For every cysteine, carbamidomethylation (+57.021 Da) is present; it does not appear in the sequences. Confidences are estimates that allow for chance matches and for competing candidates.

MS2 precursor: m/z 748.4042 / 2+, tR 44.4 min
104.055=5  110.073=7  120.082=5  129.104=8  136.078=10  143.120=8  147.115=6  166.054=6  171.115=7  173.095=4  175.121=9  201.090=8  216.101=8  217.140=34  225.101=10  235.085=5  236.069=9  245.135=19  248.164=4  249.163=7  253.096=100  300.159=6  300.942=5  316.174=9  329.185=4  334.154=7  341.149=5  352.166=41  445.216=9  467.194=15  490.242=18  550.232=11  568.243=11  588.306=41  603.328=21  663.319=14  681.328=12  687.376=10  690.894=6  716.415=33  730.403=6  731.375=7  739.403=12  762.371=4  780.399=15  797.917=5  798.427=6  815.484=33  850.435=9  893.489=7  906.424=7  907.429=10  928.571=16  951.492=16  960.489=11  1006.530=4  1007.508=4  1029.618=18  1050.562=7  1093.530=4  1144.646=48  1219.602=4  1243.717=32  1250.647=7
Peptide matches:
  DHVDTLVIISNNR (prob. 99%)
Modified residues: none
Formula: C63H106N20O22
Mass error: +9.9 ppm
Share of listed intensity explained: 59%
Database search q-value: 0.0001
Residues the ladder does not order: S10-N12
Identified fragments: y1 175.121, y4 490.242, y5 603.328, y6 716.415, y7 815.484, y8 928.571, y9 1029.618, y10 1144.646, y11 1243.717, y12²⁺ 690.894, b2 253.096, b3 352.166, b4 467.194, b5 568.243, b6 681.328, b7 780.399, b8 893.489, b2-H2O 235.085, b3-H2O 334.154, b5-H2O 550.232, b6-H2O 663.319, a2 225.101, parent-H2O²⁺ 739.403, imm(H) 110.073
Likely co-fragmented peptide: MIAEVTYVPAGDTK/2 at m/z 747.89, with y1 147.115, b2 245.135, y2 248.164, b3 316.174, b4 445.216, y6 588.306, y7 687.376, y9 951.492, y10 1050.562, y12 1250.647

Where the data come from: The sample: material: bacterial cells; medium: meat simulation medium; time: exponential growth phase. Digestion was done with trypsin. For these measurements the instrument was Q Exactive HF-X and fragmentation was done by HCD.